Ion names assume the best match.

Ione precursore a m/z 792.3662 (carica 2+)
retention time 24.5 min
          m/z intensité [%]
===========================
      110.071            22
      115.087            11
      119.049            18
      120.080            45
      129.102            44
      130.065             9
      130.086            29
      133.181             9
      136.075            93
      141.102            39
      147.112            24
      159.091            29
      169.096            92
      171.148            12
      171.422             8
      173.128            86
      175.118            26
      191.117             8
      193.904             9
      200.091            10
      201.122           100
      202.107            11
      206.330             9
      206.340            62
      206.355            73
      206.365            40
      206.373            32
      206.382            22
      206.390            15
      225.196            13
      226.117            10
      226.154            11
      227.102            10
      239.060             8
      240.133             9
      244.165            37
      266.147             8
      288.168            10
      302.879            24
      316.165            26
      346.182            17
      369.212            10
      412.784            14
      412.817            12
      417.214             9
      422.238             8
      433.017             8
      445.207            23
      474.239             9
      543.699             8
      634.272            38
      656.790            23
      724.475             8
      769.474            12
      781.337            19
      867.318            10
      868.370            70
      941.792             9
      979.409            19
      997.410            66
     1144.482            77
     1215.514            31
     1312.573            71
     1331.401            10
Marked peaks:
- y_1 +R, 175.118
- y_3 +GN, 346.182
- y_4 +Q, 474.239
- y_5 +C[Carbamidomethyl], 634.272
- y_6 +F, 781.337
- y_7 +S, 868.370
- y_8 +E, 997.410
- y_9 +F, 1144.482
- y_10 +A, 1215.514
- y_11 +P, 1312.573
- y_11(2+), 656.790
- b_2 +SL, 201.122
- b_4 +AP, 369.212
- y_8-H2O, 979.409
- b_5-H2O, 422.238
- a_2, 173.128
- a_3, 244.165
- int AP-CO, 141.102
- int AP, 169.096
- int APA, 240.133
- int PAF, 316.165
- int PAFE, 445.207
- immonium F, 120.080
Top hit: SLAPAFESFC[Carbamidomethyl]QGNR, probability 0.99
Error: -1.2 ppm | Explained intensity: 54% | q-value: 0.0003 | Taxon: Mus musculus | Measured neutral mass: 1582.718 Da

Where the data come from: The sample is from Mus musculus. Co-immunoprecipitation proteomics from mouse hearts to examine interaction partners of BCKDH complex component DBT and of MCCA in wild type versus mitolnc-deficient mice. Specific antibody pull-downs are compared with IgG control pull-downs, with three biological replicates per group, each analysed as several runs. Sample conditions: genotype: wild type; treatment: IgG control pull-down. Cleavage enzyme: trypsin. The fragmentation method was HCD, and the measurements were made on Q Exactive.